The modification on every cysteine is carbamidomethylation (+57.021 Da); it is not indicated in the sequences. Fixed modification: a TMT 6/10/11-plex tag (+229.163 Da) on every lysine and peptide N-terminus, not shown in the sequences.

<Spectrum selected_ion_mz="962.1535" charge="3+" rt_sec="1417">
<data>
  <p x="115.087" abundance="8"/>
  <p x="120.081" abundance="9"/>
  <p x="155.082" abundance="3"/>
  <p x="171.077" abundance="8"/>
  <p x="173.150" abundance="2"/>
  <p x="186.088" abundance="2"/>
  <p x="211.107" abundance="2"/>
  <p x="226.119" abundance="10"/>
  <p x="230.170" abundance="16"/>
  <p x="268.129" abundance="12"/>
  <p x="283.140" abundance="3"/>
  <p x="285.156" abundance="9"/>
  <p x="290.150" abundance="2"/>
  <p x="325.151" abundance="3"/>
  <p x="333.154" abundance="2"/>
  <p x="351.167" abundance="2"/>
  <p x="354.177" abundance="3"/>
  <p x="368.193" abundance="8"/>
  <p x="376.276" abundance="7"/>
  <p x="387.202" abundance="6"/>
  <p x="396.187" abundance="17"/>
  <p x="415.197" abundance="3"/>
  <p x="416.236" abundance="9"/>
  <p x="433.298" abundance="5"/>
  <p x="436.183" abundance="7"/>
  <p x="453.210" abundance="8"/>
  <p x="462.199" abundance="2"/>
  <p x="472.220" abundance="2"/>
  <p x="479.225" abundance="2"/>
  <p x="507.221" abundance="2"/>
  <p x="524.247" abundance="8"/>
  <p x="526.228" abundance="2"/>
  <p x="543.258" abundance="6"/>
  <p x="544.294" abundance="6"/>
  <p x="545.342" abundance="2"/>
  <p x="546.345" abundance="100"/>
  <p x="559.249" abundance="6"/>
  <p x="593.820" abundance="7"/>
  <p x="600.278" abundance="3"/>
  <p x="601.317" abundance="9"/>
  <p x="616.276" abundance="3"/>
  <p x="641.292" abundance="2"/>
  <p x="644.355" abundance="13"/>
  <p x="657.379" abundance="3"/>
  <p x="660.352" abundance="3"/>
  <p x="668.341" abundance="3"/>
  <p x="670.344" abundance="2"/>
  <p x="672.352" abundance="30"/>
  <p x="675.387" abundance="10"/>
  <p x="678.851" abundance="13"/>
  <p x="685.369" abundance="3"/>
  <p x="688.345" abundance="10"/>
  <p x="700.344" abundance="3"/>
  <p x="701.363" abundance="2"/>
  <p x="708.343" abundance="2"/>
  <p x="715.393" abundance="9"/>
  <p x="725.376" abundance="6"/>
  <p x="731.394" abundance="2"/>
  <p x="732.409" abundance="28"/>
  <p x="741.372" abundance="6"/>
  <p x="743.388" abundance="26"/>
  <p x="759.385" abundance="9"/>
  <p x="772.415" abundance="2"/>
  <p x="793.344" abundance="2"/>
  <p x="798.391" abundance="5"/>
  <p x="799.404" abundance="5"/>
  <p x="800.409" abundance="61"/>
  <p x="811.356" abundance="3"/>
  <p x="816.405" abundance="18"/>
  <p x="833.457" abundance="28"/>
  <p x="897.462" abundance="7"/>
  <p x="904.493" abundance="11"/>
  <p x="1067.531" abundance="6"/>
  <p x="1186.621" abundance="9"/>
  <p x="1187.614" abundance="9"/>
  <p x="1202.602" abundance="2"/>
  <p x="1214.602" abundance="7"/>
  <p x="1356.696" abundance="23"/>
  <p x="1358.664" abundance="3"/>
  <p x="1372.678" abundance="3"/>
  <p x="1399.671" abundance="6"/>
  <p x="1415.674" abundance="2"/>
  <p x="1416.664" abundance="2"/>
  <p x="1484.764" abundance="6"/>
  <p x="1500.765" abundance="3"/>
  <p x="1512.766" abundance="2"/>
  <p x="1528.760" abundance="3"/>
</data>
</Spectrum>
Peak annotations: y1 at 376.276, y2 at 433.298, y3 at 546.345, y4 at 675.387, y5 at 732.409, y6 at 833.457, y7 at 904.493, b2 at 416.236, b3 at 544.294, b4 at 601.317, b5 at 672.352, b6 at 743.388, b7 at 800.409, b8 at 897.462, b10 at 1067.531, b11 at 1214.602, b13 at 1399.671, b14 at 1512.766, y4-H2O at 657.379, b6-H2O at 725.376, a5 at 644.355, a6 at 715.393, a7 at 772.415, a14 at 1484.764, GP internal at 155.082, P[+15.9949]G internal at 171.077, QG internal at 186.088, PP[+15.9949] internal at 211.107, AGP internal at 226.119, GPP[+15.9949] internal at 268.129, GPP[+15.9949]G internal at 325.151, GFQ internal at 333.154, PP[+15.9949]GF internal at 415.197, PP[+15.9949]GFQ internal at 543.258, PP[+15.9949]GFQG internal at 600.278, Imm-F at 120.081, whole tag at 230.170
Matches:
1) GEQGAAGPP[+15.9949]GFQGLP[+15.9949]GP[+15.9949]QGATGEP[+15.9949]GK [40%]
2) GEQGAAGP[+15.9949]P[+15.9949]GFQGLP[+15.9949]GPQGATGEP[+15.9949]GK [35%]

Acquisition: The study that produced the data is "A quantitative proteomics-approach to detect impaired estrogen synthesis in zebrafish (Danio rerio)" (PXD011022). Sample origin: Danio rerio. Zebrafish were exposed for 21 days to the aromatase inhibitor fadrozole at 0, 0.1, 1 and 10 µg/L in a fish short-term reproduction assay to link aromatase inhibition with reproductive effects. Liver and gonad proteomes of each sex were quantified by TMT-6plex, with the dose groups and replicates pooled into one multiplexed run per tissue. Sample conditions: material: testis; time: 21 days exposure. Digestion: trypsin. Instrument | Q Exactive.